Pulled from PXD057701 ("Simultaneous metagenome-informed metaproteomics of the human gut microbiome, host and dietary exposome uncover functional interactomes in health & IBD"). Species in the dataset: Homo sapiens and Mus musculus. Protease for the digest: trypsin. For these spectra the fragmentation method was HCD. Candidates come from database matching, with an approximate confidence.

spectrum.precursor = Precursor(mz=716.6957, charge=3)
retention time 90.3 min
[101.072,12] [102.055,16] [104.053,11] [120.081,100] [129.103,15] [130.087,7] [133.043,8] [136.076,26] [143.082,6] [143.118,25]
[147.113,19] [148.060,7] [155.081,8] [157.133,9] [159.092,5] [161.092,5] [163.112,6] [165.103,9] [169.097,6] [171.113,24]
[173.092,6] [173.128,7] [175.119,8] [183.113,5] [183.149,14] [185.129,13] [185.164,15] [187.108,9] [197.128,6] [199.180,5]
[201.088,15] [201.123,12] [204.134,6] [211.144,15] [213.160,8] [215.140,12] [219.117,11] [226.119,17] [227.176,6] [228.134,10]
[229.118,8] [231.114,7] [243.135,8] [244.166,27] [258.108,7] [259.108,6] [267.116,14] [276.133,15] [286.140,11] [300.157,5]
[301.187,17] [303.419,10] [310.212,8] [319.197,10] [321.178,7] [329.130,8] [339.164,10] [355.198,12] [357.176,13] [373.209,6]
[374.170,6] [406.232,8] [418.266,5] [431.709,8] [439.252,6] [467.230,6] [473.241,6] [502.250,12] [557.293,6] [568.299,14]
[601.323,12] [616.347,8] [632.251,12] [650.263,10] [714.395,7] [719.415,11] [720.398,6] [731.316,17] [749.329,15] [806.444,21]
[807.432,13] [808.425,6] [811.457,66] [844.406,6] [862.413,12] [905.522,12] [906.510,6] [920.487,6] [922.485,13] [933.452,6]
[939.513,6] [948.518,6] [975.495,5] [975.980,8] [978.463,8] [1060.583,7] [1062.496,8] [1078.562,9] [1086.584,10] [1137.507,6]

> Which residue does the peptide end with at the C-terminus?
That is lysine (K).

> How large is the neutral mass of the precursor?
Take the m/z, subtract 1.00728, multiply what remains by 3, and you get 2147.065 Da.

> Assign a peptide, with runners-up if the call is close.
1. PAC[+57.0215]YGTVLAEFQPLVEEPK: near certain

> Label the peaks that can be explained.
  147.113 y1 +K
  244.166 y2 +P
  373.209 y3 +E
  187.108 y3++
  502.250 y4 +E
  601.323 y5 +V
  811.457 y7 +PL
  406.232 y7++
  939.513 y8 +Q
  1086.584 y9 +F
  169.097 b2 +PA
  329.130 b3 +C[+57.0215]
  650.263 b6 +YGT
  749.329 b7 +V
  862.413 b8 +L
  933.452 b9 +A
  1062.496 b10 +E
  129.103 y1-H2O
  130.087 y1-NH3
  355.198 y3-H2O
  922.485 y8-NH3
  632.251 b6-H2O
  731.316 b7-H2O
  844.406 b8-H2O
  310.212 int. PLV
  439.252 int. PLVE
  568.299 int. PLVEE
  101.072 immonium Q
  102.055 immonium E
  120.081 immonium F
  133.043 immonium C(cam)
  136.076 immonium Y

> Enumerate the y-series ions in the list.
y1, y2, y3, y4, y5, y7, y8 and y9.